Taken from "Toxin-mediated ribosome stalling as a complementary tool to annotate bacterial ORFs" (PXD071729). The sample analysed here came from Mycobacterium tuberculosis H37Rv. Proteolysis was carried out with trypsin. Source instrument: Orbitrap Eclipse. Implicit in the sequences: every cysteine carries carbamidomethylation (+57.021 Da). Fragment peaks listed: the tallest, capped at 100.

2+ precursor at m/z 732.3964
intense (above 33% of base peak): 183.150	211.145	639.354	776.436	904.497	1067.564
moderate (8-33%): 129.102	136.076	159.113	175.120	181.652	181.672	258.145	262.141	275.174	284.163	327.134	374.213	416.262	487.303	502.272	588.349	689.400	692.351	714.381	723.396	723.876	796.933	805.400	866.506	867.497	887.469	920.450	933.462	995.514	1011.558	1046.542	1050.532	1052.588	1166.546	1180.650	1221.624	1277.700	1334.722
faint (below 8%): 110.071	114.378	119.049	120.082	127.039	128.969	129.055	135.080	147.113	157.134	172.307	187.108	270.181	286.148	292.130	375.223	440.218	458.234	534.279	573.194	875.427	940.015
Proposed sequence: SVPLYQSTTAQIR (99%)
Mods: none
Formula: C64H106N18O21
Share of listed intensity explained: 63%
Bond coverage: 10 of 12
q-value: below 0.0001
Protein: Mce-family protein Mce1B (mce1B, O07414)
Residues: 86-98
Species: Mycobacterium tuberculosis
Measured neutral mass: 1462.778 Da
Peak identities: 136.076 [imm. Y]; 159.113 [a2]; 175.120 [y1]; 183.150 [internal-PL-28]; 187.108 [b2]; 211.145 [internal-PL]; 284.163 [b3]; 292.130 [internal-YQ]; 374.213 [internal-PLY]; 416.262 [y3]; 487.303 [y4]; 502.272 [internal-PLYQ]; 534.279 [y9^2]; 588.349 [y5]; 639.354 [y11^2]; 689.400 [y6]; 723.396 [parent-18^2]; 723.876 [parent-17^2]; 776.436 [y7]; 887.469 [y8-17]; 904.497 [y8]; 1050.532 [y9-17]; 1067.564 [y9]; 1180.650 [y10]; 1277.700 [y11]